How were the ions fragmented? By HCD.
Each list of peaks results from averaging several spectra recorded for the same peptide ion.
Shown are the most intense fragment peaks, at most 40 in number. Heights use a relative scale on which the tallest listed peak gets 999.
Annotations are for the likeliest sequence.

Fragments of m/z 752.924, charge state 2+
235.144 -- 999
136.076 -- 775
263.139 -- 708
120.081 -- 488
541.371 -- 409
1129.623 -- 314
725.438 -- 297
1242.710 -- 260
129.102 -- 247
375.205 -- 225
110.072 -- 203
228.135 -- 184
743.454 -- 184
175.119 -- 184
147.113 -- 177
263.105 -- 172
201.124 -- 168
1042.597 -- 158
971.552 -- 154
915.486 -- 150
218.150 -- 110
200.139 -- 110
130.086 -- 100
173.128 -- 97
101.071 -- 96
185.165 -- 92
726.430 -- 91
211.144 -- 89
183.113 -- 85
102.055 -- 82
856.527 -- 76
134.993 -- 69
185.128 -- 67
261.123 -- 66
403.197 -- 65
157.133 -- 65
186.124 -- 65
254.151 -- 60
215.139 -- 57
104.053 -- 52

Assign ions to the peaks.
129.102: y1-H2O
130.086: y1-NH3
136.076: Y immonium
147.113: y1
157.133: internal LA-CO
185.128: internal LA
200.139: y2-H2O
201.124: y2-NH3
211.144: internal PL
218.150: y2
235.144: a2
263.139: b2
541.371: y5
856.527: y7
971.552: y8
1042.597: y9
1129.623: y10
1242.710: y11

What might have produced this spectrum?
  YVLSADIW(+15.99)PLLAK (firm)

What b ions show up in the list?
b2.

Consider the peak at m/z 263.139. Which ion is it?
The ion observed at m/z 263.139 is b2. It represents the first 2 residues (YV), charge 1+.